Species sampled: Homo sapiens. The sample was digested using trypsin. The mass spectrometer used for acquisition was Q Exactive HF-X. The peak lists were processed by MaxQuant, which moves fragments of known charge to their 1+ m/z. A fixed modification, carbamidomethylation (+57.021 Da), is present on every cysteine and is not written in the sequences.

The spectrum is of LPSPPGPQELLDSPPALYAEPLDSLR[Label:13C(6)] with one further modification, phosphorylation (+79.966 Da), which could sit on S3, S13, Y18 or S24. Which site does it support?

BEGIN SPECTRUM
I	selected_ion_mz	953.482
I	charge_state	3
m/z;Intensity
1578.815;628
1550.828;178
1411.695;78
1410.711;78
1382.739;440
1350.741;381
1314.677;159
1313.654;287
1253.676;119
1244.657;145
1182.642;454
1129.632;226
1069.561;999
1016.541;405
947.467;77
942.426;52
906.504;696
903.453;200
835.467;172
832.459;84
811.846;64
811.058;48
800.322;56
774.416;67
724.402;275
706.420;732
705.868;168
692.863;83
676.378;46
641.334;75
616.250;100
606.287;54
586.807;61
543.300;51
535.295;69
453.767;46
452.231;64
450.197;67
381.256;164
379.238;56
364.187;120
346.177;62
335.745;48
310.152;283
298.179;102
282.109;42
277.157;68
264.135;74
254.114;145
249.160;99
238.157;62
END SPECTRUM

Localized to S13: LPSPPGPQELLDS[Phospho]PPALYAEPLDSLR[Label:13C(6)]. What is seen for y(9) at 1069.561, y(10) at 1182.642 and y(12) at 1350.741 fits S13 and does not fit Y18. Checked against b(9) at 903.453, b(10) at 1016.541 and b(11) at 1129.632: S13 fits, no fit for S3. The ion evidence from y(6) at 706.420, y(8) at 906.504 and y(9) at 1069.561 matches a modified S13 and not a modification on S24.

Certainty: 99%
Peaks accounted for: y(3) = 381.256, y(6) = 706.420, y(7) = 835.467, y(8) = 906.504, y(9) = 1069.561, y(9)(2+) = 535.295, y(10) = 1182.642, y(11) = 1253.676, y(12) = 1350.741, y(13)(2+) = 724.402, b(3) = 298.179, b(8) = 774.416, b(9) = 903.453, b(10) = 1016.541, b(11) = 1129.632, b(12) = 1244.657, b(13)-98 = 1313.654, b(14)-98 = 1410.711, b(16)-98 = 1578.815, prec-18(3+) = 947.467, LY-28 internal = 249.160, LY internal = 277.157, PPGPQE internal = 606.287